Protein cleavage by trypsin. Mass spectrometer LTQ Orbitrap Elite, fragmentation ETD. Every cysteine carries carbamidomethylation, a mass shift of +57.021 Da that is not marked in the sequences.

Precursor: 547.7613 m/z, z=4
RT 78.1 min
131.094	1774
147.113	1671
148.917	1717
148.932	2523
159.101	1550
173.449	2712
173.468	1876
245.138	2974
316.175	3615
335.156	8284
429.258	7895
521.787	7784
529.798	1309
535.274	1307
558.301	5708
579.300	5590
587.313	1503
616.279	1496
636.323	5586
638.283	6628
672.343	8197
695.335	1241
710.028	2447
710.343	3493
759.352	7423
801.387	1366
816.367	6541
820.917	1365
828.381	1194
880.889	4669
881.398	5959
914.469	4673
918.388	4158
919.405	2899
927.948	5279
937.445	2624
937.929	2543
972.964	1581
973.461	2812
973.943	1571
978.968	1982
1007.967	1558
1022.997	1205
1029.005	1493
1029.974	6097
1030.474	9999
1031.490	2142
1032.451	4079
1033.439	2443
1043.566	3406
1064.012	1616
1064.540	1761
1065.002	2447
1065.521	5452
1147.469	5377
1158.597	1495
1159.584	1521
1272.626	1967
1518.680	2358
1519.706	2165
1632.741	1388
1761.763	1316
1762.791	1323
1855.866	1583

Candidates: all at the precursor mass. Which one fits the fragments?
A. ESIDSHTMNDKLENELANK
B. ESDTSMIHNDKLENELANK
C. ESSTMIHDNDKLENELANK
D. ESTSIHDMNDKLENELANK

The peptide is ESTSIHDMNDKLENELANK (D).

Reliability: 0.99
Marked peaks:
147.113  y1
131.094  z1
245.138  z2
316.175  z3
429.258  z4
558.301  z5
801.387  z7
914.469  z8
521.787  z9++
579.300  z10++
636.323  z11++
927.948  z16++
335.156  c3
535.274  c5
918.388  c8
1032.451  c9
1147.469  c10
638.283  c11++
759.352  c13++
816.367  c14++
880.889  c15++
937.445  c16++
972.964  c17++
1029.974  c18++
1158.597  z10+H
881.398  c15++ isotope
973.461  c17++ isotope
1030.474  c18++ isotope